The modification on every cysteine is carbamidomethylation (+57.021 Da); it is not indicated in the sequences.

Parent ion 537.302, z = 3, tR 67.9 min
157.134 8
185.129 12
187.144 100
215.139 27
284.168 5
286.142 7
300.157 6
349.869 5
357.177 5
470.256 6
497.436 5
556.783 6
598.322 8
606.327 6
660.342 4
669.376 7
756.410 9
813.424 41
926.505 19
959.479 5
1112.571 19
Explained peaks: y2 284.168 | y5 598.322 | y6 669.376 | y7 756.410 | y8 813.424 | y9 926.505 | y11 1112.571 | y11(2+) 556.783 | y12(2+) 606.327 | b2 215.139 | a2 187.144 | internal-LA-28 157.134 | internal-LA 185.129 | internal-VGE 286.142 | internal-GEL 300.157 | internal-AVGE 357.177
Sequence: TILAVGELGSASNIHK
Estimated confidence: almost certain, 99%
Alternative assignments: n/a
Modified residues: none
Elemental formula: C70H120N20O23
Observed mass: 1608.884 Da

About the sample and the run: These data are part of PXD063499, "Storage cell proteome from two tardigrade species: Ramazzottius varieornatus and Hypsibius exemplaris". Organisms in this study: Ramazzottius varieornatus and Hypsibius exemplaris. The proteins were cleaved with trypsin. MS instrument: Orbitrap Exploris 480 | fragmentation: HCD.